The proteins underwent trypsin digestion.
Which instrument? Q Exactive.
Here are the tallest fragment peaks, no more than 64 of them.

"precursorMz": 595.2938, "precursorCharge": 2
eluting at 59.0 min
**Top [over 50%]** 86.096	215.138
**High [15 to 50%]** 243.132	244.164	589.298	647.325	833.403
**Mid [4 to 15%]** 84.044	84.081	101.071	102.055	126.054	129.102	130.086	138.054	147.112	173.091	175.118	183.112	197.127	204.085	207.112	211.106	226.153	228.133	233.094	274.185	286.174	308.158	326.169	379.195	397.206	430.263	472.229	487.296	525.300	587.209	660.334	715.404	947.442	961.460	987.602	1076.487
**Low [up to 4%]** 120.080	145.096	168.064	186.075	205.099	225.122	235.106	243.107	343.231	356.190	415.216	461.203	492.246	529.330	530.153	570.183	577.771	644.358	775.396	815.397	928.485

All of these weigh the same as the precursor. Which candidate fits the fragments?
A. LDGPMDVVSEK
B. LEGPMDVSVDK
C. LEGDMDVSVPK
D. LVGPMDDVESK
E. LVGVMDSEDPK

LEGDMDVSVPK, labeled C. Counting the matched b and y ions gives 3 for A, 5 for B, 10 for C, 2 for D and 3 for E.

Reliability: 99%
Fragment annotation: 84.044 Imm-E-H2O, 84.081 Imm-K-NH3, 86.096 Imm-L/I, 102.055 Imm-E, 129.102 y1-H2O, 130.086 y1-NH3, 147.112 y1, 197.127 int VP, 215.138 a2, 225.122 b2-H2O, 226.153 y2-H2O, 243.132 b2, 244.164 y2, 286.174 int VSV, 343.231 y3, 379.195 y7-H2O++, 430.263 y4, 529.330 y5, 644.358 y6, 775.396 y7, 947.442 y9, 1076.487 y10
Further peaks fit a co-eluting peptide: EITALAPPTM[Oxidation]K/2 at m/z 594.32, with 415.216 b4, 492.246 y4, 589.298 y5, 660.334 y6